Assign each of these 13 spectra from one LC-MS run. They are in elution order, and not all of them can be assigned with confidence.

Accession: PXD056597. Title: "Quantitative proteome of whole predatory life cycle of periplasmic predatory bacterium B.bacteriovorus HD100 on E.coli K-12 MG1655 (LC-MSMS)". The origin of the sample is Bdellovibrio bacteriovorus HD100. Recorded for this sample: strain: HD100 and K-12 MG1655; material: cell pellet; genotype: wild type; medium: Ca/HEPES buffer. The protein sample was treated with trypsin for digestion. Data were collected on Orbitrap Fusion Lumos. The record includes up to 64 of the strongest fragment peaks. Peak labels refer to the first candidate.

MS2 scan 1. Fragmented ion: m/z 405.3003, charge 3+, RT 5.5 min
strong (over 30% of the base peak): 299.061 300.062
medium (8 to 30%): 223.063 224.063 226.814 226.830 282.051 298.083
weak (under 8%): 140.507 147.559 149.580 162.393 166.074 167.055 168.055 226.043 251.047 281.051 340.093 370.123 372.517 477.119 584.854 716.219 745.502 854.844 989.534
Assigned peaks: no ion series assigned
What it could be: no peptide assigned

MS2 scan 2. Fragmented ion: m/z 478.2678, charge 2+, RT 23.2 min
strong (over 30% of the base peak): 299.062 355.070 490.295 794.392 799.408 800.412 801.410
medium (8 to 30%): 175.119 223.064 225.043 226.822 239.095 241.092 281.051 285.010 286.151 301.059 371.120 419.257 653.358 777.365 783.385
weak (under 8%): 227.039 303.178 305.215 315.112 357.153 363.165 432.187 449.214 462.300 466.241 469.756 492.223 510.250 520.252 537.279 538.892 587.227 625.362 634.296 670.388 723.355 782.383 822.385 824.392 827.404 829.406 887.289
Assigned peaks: no ion series assigned
What it could be: not identified

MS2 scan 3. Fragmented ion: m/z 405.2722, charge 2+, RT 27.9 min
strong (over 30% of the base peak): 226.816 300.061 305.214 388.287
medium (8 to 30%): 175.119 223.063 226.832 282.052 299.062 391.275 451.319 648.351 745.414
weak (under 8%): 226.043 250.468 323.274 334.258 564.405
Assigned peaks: no ion series assigned
What it could be: none found

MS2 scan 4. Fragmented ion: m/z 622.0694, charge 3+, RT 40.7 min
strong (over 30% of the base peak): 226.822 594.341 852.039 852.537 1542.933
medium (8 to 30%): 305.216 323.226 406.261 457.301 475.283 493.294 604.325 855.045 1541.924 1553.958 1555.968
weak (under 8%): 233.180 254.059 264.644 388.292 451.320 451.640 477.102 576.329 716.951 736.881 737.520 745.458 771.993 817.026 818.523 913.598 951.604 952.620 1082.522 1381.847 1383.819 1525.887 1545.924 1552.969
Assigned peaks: no ion series assigned
What it could be: none found

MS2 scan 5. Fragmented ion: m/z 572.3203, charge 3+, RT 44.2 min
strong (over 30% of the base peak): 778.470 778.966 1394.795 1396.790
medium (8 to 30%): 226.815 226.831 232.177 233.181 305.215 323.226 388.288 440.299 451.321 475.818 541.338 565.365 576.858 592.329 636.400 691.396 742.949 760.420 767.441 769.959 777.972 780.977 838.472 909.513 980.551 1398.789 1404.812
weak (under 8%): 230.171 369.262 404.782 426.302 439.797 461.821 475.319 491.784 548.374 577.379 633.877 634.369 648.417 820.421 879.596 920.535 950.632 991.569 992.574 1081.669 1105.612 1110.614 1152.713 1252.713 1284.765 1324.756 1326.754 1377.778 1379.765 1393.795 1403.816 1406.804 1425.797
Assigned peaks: no ion series assigned
What it could be: no confident match

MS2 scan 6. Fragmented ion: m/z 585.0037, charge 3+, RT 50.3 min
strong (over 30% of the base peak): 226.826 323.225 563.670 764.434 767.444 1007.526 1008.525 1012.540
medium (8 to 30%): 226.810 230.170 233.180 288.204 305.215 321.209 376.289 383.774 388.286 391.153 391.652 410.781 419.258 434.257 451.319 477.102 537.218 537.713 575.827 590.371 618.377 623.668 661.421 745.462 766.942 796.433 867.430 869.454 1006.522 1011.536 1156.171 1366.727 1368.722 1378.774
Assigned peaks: no ion series assigned
What it could be: no confident match

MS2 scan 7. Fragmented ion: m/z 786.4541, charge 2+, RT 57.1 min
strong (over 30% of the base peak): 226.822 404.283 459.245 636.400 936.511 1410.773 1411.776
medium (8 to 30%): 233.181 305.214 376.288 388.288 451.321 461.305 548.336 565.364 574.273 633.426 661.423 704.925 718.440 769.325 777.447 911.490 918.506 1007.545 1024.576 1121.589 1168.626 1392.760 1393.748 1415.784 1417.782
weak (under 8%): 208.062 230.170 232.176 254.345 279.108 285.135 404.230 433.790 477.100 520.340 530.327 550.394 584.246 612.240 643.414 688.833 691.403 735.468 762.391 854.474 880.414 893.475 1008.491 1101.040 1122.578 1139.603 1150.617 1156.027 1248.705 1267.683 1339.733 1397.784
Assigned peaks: no ion series assigned
What it could be: unknown

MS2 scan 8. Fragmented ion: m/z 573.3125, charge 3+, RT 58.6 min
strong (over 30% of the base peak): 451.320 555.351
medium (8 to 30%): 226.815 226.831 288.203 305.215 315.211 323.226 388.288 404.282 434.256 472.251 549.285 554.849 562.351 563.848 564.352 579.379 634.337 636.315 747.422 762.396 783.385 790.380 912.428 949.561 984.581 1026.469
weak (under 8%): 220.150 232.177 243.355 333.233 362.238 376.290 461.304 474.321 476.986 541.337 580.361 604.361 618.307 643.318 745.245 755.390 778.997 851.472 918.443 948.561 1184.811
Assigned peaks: 451.320 [y1 +K[+304.2071]] | 579.379 [y2 +Q] | 434.256 [b1 +[+304.2071]-E] | 549.285 [b2 +D] | 636.315 [b3 +S] | 783.385 [b4 +F] | 912.428 [b5 +E] | 1026.469 [b6 +N] | 562.351 [y2-NH3] | 618.307 [b3-H2O] | 755.390 [a4] | 305.215 [whole tag]
What it could be:
  [+304.2071]-EDSFENLQK[+304.2071], firm, 99%
Elemental formula: C63[13C]14H122N14[15N]4O25
Theoretical neutral mass: 1716.9180 Da
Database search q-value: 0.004
Source protein: Thioredoxin domain-containing protein (Bd2764, Q6MJL1)
Position in protein: 86-94

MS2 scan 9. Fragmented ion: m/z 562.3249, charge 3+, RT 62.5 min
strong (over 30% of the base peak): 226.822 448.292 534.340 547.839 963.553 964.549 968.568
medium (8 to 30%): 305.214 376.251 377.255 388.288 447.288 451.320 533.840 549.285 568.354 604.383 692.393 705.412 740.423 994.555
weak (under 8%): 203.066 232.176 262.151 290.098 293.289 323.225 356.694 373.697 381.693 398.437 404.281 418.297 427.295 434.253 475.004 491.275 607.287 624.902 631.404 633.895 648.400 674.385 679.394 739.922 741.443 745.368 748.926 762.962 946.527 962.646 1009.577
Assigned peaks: 434.253 [b1 +[+304.2071]-E] | 549.285 [b2 +D] | 547.839 [b4^2 +LK[+304.2071]] | 604.383 [b5^2 +L] | 705.412 [b7^2 +SD] | 748.926 [b8^2 +S] | 739.922 [b8-H2O^2] | 290.098 [int(SDS)] | 305.214 [whole tag] | 740.423 [b8-H2O^2+i]
What it could be:
  [+304.2071]-EDLK[+304.2071]LSDSAV, fair, 70%

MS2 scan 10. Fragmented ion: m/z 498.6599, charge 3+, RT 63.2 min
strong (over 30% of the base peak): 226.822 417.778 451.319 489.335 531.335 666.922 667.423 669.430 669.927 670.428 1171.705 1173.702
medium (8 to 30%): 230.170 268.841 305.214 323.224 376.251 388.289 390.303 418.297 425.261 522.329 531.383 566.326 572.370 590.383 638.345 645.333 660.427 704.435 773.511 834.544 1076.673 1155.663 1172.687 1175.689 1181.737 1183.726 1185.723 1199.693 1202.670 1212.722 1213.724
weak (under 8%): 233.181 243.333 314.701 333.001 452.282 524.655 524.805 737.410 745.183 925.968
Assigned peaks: 451.319 [y1 +K[+304.2071]] | 834.544 [y5] | 417.778 [y5^2] | 1076.673 [y7 +LE] | 418.297 [b1 +[+304.2071]-I] | 531.383 [b2 +L] | 660.427 [b3 +E] | 773.511 [b4 +L] | 522.329 [b7^2 +GGR] | 704.435 [y4-NH3] | 390.303 [a1] | 305.214 [whole tag]
What it could be:
  [+304.2071]-ILELGGRK[+304.2071], tentative, 60%

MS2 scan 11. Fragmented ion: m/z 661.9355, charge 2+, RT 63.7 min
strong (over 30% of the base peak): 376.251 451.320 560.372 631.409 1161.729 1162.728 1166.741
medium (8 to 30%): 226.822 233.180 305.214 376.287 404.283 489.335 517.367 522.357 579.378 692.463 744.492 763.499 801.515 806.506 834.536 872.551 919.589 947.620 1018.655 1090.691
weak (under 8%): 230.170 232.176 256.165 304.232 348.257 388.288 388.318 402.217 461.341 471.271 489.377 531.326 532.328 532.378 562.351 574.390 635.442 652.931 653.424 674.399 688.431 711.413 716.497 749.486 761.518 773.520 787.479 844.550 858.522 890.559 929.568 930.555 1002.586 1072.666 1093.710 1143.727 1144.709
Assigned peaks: 451.320 [y1 +K[+304.2071]] | 522.357 [y2 +A] | 635.442 [y3 +L] | 692.463 [y4 +G] | 749.486 [y5 +G] | 806.506 [y6 +G] | 919.589 [y7 +L] | 404.283 [b1 +[+304.2071]-V] | 517.367 [b2 +L] | 574.390 [b3 +G] | 631.409 [b4 +G] | 688.431 [b5 +G] | 801.515 [b6 +L] | 872.551 [b7 +A] | 376.287 [a1] | 489.377 [a2] | 773.520 [a6] | 652.931 [prec-H2O^2] | 653.424 [prec-NH3^2] | 305.214 [whole tag]
What it could be:
  [+304.2071]-VLGGGLAK[+304.2071], good, 95%
Elemental formula: C48[13C]14H109N11[15N]4O15
Theoretical neutral mass: 1321.8579 Da
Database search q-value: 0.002
Source protein: DNA repair protein RadA (radA, Q6MJQ7)
Position in protein: 88-95

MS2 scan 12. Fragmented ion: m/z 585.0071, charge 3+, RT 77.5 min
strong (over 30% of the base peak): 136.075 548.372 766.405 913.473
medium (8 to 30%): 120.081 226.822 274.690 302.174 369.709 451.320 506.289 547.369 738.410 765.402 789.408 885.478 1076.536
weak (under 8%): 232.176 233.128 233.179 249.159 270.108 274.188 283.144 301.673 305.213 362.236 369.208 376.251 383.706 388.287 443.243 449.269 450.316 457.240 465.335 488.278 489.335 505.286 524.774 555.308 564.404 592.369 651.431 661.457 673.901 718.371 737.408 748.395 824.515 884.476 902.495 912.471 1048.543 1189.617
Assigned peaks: no ion series assigned
What it could be: none found

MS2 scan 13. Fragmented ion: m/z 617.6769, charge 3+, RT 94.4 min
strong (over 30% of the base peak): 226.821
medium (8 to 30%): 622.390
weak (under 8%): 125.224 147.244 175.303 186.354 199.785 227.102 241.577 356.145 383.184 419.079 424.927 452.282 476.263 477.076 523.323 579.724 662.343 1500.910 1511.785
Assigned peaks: 476.263 [y4] | 662.343 [y5 +W] | 452.282 [b1 +[+304.2071]-F] | 523.323 [b2 +A] | 622.390 [b3 +V]
What it could be:
  [+304.2071]-FAVPEELVWGIMR, good, 90%
Elemental formula: C81[13C]7H136N18[15N]2O21S
Theoretical neutral mass: 1850.0085 Da
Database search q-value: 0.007
Source protein: Soluble lytic murein transglycosylase (Bd2711, Q6MJQ8)
Position in protein: 623-635